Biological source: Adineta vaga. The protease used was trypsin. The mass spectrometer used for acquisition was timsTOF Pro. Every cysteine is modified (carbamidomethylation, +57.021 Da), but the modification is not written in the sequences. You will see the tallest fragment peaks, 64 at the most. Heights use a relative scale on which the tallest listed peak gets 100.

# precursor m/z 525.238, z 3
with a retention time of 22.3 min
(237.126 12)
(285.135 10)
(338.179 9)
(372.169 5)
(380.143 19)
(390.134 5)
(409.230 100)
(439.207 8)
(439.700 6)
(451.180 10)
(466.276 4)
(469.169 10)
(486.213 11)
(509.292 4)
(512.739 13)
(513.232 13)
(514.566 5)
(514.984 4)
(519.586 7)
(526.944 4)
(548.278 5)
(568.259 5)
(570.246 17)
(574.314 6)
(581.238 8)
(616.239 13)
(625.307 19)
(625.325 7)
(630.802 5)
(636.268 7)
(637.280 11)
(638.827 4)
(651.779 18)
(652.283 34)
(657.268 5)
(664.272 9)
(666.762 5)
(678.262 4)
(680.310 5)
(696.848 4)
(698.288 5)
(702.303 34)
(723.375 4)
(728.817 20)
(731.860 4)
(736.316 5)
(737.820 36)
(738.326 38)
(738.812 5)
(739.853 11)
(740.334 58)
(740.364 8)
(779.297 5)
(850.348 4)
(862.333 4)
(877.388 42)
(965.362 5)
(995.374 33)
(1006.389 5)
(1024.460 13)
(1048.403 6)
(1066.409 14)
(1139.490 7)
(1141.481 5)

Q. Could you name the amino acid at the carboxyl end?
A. Arginine [R].

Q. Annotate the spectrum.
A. 409.230 [y3 +PHR], 625.307 [y5 +TD], 740.334 [y6 +D], 877.388 [y7 +H], 1024.460 [y8 +F], 512.739 [y8++], 1139.490 [y9 +D], 570.246 [y9++], 651.779 [y10++ +Y], 702.303 [y11++ +T], 737.820 [y12++ +A], 728.817 [y12-H2O++], 285.135 [int(FH)], 380.143 [int(TYD)], 451.180 [int(ATYD)], 469.169 [int(HDTD)], 738.326 [y12++ isotope]

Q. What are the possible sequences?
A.
* VATYDFHDTDPHR (very strong)

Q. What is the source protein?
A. Mitochondrial ribosomal protein s22 (B2ZF76), residues 281 to 293.